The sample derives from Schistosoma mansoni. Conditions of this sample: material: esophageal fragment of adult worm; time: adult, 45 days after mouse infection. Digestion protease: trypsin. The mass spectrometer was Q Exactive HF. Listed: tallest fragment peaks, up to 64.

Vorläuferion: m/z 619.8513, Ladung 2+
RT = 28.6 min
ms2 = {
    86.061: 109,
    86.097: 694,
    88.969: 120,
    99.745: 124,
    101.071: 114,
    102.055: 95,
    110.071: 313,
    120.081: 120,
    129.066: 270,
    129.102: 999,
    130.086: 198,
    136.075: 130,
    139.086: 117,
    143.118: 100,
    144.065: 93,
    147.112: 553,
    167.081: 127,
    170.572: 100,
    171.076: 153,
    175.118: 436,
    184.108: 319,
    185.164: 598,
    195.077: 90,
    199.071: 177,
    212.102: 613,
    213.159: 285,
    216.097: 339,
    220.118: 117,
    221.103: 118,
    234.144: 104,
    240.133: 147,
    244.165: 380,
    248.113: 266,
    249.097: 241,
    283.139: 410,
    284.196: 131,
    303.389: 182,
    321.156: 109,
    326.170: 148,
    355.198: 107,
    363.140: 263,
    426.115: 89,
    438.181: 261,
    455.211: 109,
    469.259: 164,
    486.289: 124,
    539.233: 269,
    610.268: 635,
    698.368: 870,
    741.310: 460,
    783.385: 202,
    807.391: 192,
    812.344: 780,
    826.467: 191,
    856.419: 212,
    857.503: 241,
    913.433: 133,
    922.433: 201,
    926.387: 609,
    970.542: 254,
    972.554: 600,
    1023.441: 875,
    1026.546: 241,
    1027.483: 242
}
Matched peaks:
y1 147.112
y2 244.165
y6 698.368
y7 826.467
y9 1026.546
b2 213.159
b3 284.196
y1-H2O 129.102
y1-NH3 130.086
y3-H2O 355.198
a2 185.164
int PLD 326.170
int PLDE 455.211
L/I immonium 86.097
E immonium 102.055
Rank 1: LVAEKPLDEPK, 0.98
Modifications: none
Chemical formula: C56H95N13O18
Theoretical neutral mass: 1237.6918 Da
Intensity explained: 31%
Bond coverage: 6 of 10
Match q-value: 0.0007
Measured neutral mass: 1237.688 Da
Order taken from the database: L1-V2, P6-E9
Further peaks fit a co-eluting peptide: TNPNAMATC[Carbamidomethyl]MK/2 at m/z 619.77, with b2 216.097, y3 438.181, y4 539.233, y5 610.268, y6 741.310, y7 812.344, y8 926.387, y9 1023.441